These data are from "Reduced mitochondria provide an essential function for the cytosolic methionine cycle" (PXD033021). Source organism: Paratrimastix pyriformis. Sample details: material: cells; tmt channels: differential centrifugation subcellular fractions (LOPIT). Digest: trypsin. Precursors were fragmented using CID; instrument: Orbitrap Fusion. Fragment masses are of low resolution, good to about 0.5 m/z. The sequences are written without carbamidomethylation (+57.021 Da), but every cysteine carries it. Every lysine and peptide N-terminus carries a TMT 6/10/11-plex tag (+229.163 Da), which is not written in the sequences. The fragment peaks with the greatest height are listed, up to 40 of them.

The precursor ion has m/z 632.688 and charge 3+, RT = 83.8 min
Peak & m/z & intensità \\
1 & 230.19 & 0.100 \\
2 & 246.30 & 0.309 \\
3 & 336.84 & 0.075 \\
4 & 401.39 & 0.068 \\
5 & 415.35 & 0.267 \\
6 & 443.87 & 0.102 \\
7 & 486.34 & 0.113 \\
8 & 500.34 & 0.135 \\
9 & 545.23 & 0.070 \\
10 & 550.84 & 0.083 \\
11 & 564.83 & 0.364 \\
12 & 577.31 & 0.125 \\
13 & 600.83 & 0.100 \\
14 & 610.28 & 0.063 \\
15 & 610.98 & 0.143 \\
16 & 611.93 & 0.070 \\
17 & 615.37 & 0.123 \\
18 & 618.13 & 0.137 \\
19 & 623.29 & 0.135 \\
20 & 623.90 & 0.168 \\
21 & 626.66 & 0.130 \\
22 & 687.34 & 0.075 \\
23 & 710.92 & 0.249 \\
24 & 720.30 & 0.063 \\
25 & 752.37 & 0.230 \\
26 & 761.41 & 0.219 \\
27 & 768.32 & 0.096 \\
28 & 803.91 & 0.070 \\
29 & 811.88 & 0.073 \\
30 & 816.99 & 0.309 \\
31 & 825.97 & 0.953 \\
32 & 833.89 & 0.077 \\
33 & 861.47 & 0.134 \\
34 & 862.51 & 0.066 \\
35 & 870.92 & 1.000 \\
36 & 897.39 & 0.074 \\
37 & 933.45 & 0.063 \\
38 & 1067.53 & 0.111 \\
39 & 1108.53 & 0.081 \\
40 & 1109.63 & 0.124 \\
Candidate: KIEGLEEYTEAR - 0.99
PTMs: only the fixed ones
Theoretical neutral mass: 1895.0406 Da
Bonds covered: 8 of 11
Neutral mass: 1895.042 Da
Peak assignments: y2 246.30, b3^2+ 415.35, b4^2+ 443.87, b5^2+ 500.34, b6^2+ 564.83, parent-H2O^3+ 626.66, b8^2+ 710.92, b9-H2O^2+ 752.37, b9^2+ 761.41, y6 768.32, b10-H2O^2+ 816.99, b10^2+ 825.97, b11^2+ 861.47, y7 897.39, y9 1067.53